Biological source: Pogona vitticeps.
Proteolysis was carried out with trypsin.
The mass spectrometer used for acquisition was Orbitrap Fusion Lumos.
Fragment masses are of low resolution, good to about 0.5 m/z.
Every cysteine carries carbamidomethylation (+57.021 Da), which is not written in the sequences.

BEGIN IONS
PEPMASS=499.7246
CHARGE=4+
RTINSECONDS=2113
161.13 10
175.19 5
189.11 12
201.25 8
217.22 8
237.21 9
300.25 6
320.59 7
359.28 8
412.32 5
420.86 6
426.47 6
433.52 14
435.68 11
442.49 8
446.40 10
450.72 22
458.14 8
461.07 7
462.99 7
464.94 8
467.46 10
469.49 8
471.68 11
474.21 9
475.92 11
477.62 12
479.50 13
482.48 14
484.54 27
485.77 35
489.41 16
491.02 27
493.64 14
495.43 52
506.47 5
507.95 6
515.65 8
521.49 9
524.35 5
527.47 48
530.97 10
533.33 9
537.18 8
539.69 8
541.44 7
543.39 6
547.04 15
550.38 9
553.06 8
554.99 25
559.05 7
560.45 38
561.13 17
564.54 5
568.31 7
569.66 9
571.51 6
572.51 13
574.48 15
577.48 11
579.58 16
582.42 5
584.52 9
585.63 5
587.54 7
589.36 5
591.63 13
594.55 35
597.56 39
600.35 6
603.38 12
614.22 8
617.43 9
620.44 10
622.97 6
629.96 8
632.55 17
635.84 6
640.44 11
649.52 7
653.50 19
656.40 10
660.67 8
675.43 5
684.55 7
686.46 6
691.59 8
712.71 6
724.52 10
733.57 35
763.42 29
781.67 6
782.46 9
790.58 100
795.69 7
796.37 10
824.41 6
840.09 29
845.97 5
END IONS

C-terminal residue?
R = arginine.

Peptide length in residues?
17 amino acid residues.

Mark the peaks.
{"161.13": "a2", "175.19": "y1", "189.11": "b2", "359.28": "y3", "493.64": "y9^2+", "495.43": "parent-H2O^4+", "527.47": "y13^3+", "560.45": "y14^3+", "614.22": "b10^2+", "640.44": "y6", "653.50": "y11^2+", "733.57": "y12^2+", "790.58": "y13^2+", "840.09": "y14^2+"}

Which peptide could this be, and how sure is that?
1. TSEVNCYRCGESGHLAR (very high, 99%)

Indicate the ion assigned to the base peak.
That's y13^2+ at m/z 790.58, in other words the last 13 residues (NCYRCGESGHLAR), charge 2+.

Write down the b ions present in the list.
b2 and b10.

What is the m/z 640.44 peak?
m/z 640.44 is y6: the last 6 residues (SGHLAR), charge 1+.